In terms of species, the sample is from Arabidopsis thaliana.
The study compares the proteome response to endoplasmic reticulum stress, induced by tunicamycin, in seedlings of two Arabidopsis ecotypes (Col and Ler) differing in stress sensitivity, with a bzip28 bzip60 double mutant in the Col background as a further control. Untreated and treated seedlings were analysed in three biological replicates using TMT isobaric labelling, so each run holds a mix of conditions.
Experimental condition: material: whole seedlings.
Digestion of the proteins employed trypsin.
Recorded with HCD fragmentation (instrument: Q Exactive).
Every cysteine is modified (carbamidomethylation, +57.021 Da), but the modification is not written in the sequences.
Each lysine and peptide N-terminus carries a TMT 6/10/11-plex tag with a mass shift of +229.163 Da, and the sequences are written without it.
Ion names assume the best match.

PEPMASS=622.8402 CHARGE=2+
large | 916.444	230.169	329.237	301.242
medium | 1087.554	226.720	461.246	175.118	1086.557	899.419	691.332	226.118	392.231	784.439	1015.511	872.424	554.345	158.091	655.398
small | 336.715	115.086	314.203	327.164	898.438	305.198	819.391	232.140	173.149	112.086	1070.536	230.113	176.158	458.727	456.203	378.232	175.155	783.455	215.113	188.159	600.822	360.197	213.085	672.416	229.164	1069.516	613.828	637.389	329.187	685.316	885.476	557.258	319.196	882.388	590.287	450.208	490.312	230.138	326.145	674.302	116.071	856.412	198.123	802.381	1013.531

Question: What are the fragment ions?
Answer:
y1: 175.12
y2: 232.14
y3: 360.20
y4: 461.25
y5: 590.29
y6: 691.33
y7: 819.39
y8: 916.44
y8^2: 458.73
b1: 329.24
b3: 554.35
b4: 655.40
b5: 784.44
b6: 885.48
b7: 1013.53
y1-NH3: 158.09
y2-NH3: 215.11
y6-NH3: 674.30
y8-H2O: 898.44
y8-NH3: 899.42
y8-NH3^2: 450.21
b4-H2O: 637.39
a1: 301.24
precursor-H2O^2: 613.83
internal-PQ-CO: 198.12
internal-PQ: 226.12
internal-QT: 230.11
internal-PQT: 327.16
internal-PQTE: 456.20
internal-PQTET: 557.26
internal-PQTETQ: 685.32
imm(R-NH3): 112.09
whole tag: 230.17

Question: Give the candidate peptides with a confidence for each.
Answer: VPQTETQGR [0.99]